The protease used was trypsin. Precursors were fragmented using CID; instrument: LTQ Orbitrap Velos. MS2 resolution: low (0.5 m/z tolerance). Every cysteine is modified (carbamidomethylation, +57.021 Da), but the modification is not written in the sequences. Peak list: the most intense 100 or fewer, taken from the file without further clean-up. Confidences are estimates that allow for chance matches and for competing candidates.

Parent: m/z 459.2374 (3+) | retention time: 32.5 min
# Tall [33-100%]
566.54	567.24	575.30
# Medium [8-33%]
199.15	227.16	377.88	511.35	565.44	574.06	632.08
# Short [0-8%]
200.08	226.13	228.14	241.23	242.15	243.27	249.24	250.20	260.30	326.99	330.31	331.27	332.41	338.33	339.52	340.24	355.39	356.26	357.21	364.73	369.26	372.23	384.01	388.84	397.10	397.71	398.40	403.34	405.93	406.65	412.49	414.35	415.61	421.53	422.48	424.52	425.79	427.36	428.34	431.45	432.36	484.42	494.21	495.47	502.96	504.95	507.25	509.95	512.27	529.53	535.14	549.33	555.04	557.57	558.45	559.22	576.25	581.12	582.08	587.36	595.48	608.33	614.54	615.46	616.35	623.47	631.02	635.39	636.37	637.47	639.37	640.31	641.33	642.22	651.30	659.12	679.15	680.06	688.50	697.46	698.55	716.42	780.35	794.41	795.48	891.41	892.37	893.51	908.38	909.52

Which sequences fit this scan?
LIQNLDANHDGR[+10.0083], probability 99%

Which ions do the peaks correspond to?
- a2, 199.15
- b2, 227.16
- y2, 242.15
- y10-H2O+++, 377.88
- y7++, 397.71
- y9++, 511.35
- b5-NH3, 565.44
- y10-H2O++, 566.54
- y10++, 575.30
- y11++, 632.08
- y7, 794.41
- y7 isotope, 795.48